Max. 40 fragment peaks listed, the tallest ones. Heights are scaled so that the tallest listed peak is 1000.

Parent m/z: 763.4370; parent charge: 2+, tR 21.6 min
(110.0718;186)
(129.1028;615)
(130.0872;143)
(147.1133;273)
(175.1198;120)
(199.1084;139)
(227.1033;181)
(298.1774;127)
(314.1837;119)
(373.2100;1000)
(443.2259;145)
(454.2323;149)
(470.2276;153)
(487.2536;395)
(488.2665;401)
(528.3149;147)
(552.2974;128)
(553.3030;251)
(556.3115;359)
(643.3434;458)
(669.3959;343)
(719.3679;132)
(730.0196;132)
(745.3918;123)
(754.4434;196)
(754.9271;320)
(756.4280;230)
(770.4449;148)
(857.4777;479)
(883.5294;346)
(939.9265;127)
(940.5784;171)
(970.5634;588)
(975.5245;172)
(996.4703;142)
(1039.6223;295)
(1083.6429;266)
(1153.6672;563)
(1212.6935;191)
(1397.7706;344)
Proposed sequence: KGQEIITIGVNPEK [0.99]
Mods: none
Precursor error: +5.4 ppm
Matched intensity: 76%
Protein's organism: Methanococcus maripaludis
Measured neutral mass: 1524.859 Da
Stretches of unproven order: G2-Q3, G9-V10, P12-E13
Explained peaks: {"147.1133": "y1", "373.2100": "y3", "487.2536": "y4", "643.3434": "y6", "756.4280": "y7", "857.4777": "y8", "970.5634": "y9", "1083.6429": "y10", "1212.6935": "y11", "1397.7706": "y13", "314.1837": "b3", "443.2259": "b4", "556.3115": "b5", "669.3959": "b6", "770.4449": "b7", "883.5294": "b8", "1039.6223": "b10", "1153.6672": "b11", "129.1028": "y1-H2O", "130.0872": "y1-NH3", "470.2276": "y4-NH3", "528.3149": "a5", "754.9271": "p-NH3^2", "199.1084": "int(PE-CO)", "227.1033": "int(PE)"}

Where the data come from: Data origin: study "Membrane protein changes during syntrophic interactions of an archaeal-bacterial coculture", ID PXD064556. Organisms in this study: Nitratidesulfovibrio vulgaris str. Hildenborough and Methanococcus maripaludis S2. Conditions of this sample: material: whole cells; medium: CCMA medium, anaerobic, 37 °C; time: stationary phase. Proteins were proteolysed with trypsin. Fragmentation by HCD; spectra measured on Orbitrap Exploris 480.